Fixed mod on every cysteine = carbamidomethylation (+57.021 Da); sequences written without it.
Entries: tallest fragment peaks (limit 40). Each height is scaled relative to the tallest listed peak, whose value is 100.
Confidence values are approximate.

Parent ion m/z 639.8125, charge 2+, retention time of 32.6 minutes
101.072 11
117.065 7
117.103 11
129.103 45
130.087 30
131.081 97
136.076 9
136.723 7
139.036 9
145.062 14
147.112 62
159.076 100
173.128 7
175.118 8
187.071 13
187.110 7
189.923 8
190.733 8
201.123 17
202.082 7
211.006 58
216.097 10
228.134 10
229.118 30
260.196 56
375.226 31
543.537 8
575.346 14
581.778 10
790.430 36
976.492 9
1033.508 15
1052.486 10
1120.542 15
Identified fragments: 147.112 (y1 +K) | 260.196 (y2 +I) | 375.226 (y3 +D) | 575.346 (y5 +TV) | 790.430 (y7 +SQ) | 976.492 (y9 +GE) | 1033.508 (y10 +G) | 1120.542 (y11 +S) | 159.076 (b2 +SA) | 129.103 (y1-H2O) | 130.087 (y1-NH3) | 131.081 (a2) | 117.065 (internal SG-CO) | 145.062 (internal SG) | 173.128 (internal TV-CO) | 187.071 (internal GE) | 201.123 (internal TV) | 202.082 (internal SGG) | 216.097 (internal SQ) | 229.118 (internal DI) | 101.072 (imm(Q))
Peptide: SASGGESQTVDIK
Reliability: near certain
Modifications: none
Elemental formula: C51H87N15O23
Error: +0.4 ppm
Intensity explained: 79%
Observed mass: 1277.610 Da

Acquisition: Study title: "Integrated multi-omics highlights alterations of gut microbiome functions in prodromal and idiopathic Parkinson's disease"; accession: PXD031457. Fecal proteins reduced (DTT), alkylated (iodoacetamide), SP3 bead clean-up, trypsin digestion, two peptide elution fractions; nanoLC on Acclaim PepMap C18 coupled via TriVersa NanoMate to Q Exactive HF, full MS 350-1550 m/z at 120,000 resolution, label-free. Experimental condition: organism: human gut metagenome; material: feces. The proteins had been digested by trypsin. Spectra from Q Exactive HF.